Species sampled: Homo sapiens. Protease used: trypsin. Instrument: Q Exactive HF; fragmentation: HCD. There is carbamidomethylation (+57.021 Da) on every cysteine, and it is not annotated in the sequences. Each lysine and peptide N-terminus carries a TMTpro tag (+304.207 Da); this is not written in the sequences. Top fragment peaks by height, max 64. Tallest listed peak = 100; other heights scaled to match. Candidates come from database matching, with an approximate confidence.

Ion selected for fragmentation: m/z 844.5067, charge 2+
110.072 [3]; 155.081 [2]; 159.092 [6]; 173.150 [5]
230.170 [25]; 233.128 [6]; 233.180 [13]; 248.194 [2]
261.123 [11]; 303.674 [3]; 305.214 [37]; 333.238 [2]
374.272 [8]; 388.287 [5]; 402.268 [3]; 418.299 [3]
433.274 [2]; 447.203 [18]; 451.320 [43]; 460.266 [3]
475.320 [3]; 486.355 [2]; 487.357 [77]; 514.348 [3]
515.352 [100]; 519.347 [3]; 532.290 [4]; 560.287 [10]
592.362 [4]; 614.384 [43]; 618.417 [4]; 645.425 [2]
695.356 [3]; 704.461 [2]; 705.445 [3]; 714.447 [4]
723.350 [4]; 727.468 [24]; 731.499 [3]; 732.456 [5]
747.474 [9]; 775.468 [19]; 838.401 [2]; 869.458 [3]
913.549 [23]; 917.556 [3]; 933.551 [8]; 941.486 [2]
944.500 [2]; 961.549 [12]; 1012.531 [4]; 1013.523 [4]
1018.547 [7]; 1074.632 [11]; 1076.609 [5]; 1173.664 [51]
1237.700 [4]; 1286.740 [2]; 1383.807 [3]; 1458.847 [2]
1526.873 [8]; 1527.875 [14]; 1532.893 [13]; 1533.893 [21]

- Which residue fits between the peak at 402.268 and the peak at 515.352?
  Subtraction gives 113.084, which matches the residue mass of leucine or isoleucine (L/I) (113.084).

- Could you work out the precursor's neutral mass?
  1686.999 Da [(m/z − 1.00728) × 2].

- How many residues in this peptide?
  8 residues.

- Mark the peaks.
  451.320  y1+
614.384  y2+
727.468  y3+
913.549  y4+
1076.609  y5+
1173.664  y6+
1286.740  y7+
402.268  b1+
515.352  b2+
775.468  b4+
961.549  b5+
1074.632  b6+
1237.700  b7+
374.272  a1+
487.357  a2+
747.474  a4+
933.551  a5+
233.128  int PY-CO
261.123  int PY
447.203  int PYW
560.287  int IPYW
723.350  int PYWLY
159.092  immonium W
305.214  cleaved tag

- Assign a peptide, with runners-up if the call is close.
  * PIPYWLYK [0.99]